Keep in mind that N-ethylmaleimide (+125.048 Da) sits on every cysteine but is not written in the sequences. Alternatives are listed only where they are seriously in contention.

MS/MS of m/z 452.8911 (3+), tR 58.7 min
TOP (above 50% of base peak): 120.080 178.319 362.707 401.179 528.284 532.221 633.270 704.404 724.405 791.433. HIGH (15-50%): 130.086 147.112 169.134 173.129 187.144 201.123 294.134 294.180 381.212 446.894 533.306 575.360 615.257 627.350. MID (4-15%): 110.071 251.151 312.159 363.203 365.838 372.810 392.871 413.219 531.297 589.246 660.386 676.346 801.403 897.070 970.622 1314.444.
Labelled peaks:
147.112	y1+
294.180	y2+
381.212	y3+
528.284	y4+
627.350	y5+
724.405	y6+
362.707	y6++
401.179	b3+
532.221	b4+
633.270	b5+
130.086	y1-NH3+
363.203	y3-H2O+
615.257	b5-H2O+
446.894	prec-H2O+++
120.080	F immonium
Rank 1: REDMTPVFSFK
Chance of being right: 99%
Other contenders: none close
Formula: C61H93N15O18S | Theoretical neutral mass: 1355.6544 Da | Cleavages seen: 8 of 10 | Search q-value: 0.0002 | Residues the ladder does not order: R1-D3

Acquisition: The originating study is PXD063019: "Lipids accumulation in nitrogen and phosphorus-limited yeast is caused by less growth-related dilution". Species in the dataset: Yarrowia lipolytica and Rhodotorula toruloides. Experimental condition: strain: IFO0880; material: cells; method: label-free data-dependent acquisition, Orbitrap Fusion Lumos. The protease used was trypsin. Fragmentation = HCD.